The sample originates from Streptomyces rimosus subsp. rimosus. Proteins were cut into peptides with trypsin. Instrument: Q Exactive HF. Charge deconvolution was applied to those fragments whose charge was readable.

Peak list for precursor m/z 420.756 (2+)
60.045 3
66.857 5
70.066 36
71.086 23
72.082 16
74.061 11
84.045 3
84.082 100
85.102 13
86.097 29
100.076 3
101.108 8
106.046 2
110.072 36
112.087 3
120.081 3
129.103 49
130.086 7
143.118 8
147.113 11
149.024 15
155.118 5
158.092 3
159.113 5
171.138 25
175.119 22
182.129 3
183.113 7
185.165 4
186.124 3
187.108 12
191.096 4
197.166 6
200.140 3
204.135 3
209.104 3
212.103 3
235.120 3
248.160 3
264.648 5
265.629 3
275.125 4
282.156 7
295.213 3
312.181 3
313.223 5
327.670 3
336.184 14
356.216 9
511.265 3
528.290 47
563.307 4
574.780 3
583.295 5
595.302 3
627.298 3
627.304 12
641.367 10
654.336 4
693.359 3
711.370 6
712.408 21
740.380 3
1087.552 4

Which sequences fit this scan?
KALPNAAR
Confidence in the match: fairly confident, 95%

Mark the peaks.
70.066 (Imm-P), 84.082 (Imm-K-17), 86.097 (Imm-L/I), 101.108 (a1), 112.087 (Imm-R-17), 158.092 (y1-17), 175.119 (y1), 182.129 (b2-18), 183.113 (b2-17), 200.140 (b2), 264.648 (y5^2), 295.213 (b3-18), 313.223 (b3), 511.265 (y5-17), 528.290 (y5), 641.367 (y6), 712.408 (y7)

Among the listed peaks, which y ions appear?
y1, y5, y6 and y7.